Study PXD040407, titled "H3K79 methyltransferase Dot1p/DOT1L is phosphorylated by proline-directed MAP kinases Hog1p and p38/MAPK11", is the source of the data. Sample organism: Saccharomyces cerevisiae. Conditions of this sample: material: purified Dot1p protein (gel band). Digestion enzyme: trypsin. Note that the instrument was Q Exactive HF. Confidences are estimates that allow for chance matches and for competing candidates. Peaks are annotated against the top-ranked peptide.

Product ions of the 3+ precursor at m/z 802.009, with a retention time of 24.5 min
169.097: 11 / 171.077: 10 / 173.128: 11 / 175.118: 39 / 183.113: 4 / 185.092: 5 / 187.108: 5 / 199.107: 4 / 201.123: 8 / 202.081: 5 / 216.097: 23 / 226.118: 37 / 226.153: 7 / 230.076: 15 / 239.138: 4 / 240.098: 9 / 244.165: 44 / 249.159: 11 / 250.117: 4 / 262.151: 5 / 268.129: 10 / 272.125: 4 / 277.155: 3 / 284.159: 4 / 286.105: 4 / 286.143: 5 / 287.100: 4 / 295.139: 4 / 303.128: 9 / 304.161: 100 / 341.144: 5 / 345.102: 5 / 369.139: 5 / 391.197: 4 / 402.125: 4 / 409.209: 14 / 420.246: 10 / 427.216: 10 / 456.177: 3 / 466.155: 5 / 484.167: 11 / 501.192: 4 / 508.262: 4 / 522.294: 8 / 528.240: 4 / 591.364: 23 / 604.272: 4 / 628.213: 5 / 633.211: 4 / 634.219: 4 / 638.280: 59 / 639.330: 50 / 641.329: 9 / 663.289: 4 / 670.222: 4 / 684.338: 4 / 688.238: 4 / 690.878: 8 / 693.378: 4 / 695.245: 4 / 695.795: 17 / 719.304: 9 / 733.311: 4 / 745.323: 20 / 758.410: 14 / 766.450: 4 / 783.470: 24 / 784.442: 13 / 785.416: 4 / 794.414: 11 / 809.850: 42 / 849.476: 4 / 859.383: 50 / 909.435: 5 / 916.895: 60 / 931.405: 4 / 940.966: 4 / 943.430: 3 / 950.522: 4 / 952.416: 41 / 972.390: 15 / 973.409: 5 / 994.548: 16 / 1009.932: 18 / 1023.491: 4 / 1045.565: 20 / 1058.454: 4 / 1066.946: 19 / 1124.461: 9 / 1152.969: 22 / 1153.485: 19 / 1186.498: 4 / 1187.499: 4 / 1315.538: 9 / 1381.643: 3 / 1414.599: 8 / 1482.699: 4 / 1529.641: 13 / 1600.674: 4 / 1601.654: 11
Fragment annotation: 175.118 y1 +R | 304.161 y2 +E | 604.272 y5 +NAD | 733.311 y6 +E | 638.280 y11++ | 695.795 y12++ +D | 745.323 y13++ +V | 809.850 y14++ +E | 859.383 y15++ +V | 916.895 y16++ +D | 952.416 y17++ +A | 1009.932 y18++ +D | 1066.946 y19++ +N | 1124.461 y20++ +D | 1152.969 y21++ +G | 272.125 b3 +VGD | 501.192 b5 +ND | 1186.498 y10-H2O | 1187.499 y10-NH3 | 1600.674 y14-H2O | 1601.654 y14-NH3 | 369.139 b4-NH3 | 484.167 b5-NH3 | 670.222 b7-NH3 | 202.081 int. DN-CO | 230.076 int. DN | 287.100 int. GDN | 345.102 int. DND | 402.125 int. GDND
Rank 1: VGDNDADVEVDAGEREENADER, secure, 99%
PTMs: none
Formula: C93H146N30O45
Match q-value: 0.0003
From protein: Probable transcriptional regulatory protein STB4 (STB4, P50104)
Residues: 850-871
Organism: Saccharomyces cerevisiae